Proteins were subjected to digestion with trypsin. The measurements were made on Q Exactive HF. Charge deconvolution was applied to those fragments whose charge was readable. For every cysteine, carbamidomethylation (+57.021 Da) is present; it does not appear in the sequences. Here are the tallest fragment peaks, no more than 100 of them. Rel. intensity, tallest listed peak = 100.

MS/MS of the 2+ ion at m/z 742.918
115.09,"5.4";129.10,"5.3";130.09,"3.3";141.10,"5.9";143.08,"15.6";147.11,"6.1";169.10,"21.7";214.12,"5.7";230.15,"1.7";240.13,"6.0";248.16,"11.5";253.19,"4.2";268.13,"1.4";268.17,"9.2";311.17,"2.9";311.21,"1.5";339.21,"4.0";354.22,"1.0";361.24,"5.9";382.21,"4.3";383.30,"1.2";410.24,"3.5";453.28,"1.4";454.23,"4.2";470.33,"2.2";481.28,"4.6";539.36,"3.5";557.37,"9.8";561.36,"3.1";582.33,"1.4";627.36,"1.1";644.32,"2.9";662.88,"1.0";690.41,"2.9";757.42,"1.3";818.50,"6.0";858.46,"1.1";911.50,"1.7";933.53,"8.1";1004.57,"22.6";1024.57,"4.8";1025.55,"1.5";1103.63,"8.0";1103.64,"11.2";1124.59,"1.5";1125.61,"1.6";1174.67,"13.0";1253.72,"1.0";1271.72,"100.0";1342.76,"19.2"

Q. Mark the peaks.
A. 147.11 [y1]; 248.16 [y2]; 361.24 [y3]; 561.36 [y5]; 690.41 [y6]; 818.50 [y7]; 933.53 [y8]; 1004.57 [y9]; 1103.63 [y10]; 1174.67 [y11]; 1271.72 [y12]; 1342.76 [y13]; 143.08 [b2]; 214.12 [b3]; 311.17 [b4]; 382.21 [b5]; 481.28 [b6]; 1124.59 [b12]; 129.10 [y1-H2O]; 130.09 [y1-NH3]; 230.15 [y2-H2O]; 1253.72 [y12-H2O]; 627.36 [y12-H2O 2+]; 662.88 [y13-H2O 2+]; 454.23 [b10-NH3 2+]; 115.09 [a2]; 354.22 [a5]; 453.28 [a6]; 141.10 [internal AP-CO]; 169.10 [internal AP]; 240.13 [internal AAP]; 268.17 [internal PAV]; 339.21 [internal APAV]; 582.33 [internal PAVADK]

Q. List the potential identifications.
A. AAAPAVADKETVLTK
Confidence: 99%

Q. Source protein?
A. Histone H1 (SMACR_05926, A0A8S8ZTV5), residues 186 to 200.

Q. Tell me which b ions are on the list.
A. b2, b3, b4, b5, b6 and b12.